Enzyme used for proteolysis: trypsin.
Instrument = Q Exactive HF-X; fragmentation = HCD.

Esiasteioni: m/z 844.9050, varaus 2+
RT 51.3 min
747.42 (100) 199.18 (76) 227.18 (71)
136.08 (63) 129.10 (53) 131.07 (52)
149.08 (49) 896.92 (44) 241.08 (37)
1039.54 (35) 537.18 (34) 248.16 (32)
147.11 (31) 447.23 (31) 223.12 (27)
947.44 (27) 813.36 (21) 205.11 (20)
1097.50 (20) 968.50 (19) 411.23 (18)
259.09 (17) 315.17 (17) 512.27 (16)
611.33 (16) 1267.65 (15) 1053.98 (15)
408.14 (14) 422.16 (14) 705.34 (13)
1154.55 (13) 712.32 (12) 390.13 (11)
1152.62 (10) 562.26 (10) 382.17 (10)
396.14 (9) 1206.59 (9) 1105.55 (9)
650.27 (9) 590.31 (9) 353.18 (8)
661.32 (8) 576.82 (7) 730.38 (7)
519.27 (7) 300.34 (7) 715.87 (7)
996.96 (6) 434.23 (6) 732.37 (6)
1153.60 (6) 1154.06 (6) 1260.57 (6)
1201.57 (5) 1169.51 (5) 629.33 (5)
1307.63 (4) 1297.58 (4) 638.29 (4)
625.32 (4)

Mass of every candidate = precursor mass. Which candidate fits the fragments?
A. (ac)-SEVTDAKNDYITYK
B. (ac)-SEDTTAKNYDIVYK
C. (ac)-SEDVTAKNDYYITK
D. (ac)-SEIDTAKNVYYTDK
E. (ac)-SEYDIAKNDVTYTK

E fits best.

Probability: 0.99
Assigned peaks: {"imm Y": 136.08, "y1-H2O": 129.10, "b2-H2O": 241.08, "y9": 1039.54, "b4": 537.18, "y2": 248.16, "y1": 147.11, "y8": 968.50, "y3": 411.23, "b2": 259.09, "y4": 512.27, "y5": 611.33, "y11": 1267.65, "internal-EYD": 408.14, "b3": 422.16, "b12-H2O 2+": 712.32, "internal-EYD-H2O": 390.13, "y10": 1152.62, "b5": 650.27, "y10 2+": 576.82, "y12 2+": 715.87, "b11-H2O": 1260.57, "y11-H2O 2+": 625.32}